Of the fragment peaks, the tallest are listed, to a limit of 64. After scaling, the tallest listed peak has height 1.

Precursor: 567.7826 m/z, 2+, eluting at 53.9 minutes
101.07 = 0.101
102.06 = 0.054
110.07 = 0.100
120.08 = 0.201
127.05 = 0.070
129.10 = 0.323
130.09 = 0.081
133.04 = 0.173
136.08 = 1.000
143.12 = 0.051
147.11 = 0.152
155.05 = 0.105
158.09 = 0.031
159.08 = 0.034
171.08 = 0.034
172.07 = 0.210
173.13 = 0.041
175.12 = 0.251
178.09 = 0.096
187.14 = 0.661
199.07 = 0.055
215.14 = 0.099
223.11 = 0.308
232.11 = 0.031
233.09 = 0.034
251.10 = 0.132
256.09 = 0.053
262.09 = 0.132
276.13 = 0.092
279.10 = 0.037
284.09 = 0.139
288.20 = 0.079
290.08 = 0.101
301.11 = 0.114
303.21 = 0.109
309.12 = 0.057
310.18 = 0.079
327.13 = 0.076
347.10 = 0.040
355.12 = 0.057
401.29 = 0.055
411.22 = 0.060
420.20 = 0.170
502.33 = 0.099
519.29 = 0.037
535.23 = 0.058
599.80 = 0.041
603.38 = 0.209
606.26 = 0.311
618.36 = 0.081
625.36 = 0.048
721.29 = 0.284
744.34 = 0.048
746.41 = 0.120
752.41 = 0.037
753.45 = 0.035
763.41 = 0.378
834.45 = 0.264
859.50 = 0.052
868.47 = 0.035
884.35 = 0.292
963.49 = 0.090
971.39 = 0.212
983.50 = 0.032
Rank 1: GNEAC(pam)STILR - moderate
Precursor neutral mass: 1133.551 Da
Assigned peaks: 763.41 = y6, 834.45 = y7, 175.12 = y1, 172.07 = b2, 284.09 = b3-NH3, 301.11 = b3, 155.05 = b2-NH3, 502.33 = y4, 963.49 = y8, 288.20 = y2, 355.12 = b4-NH3, 401.29 = y3, 102.06 = immonium E, 158.09 = y1-NH3

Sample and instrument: Species sampled: Dreissena rostriformis bugensis. Sample details: material: digestive gland. Protease: trypsin. The data come from Q Exactive HF-X.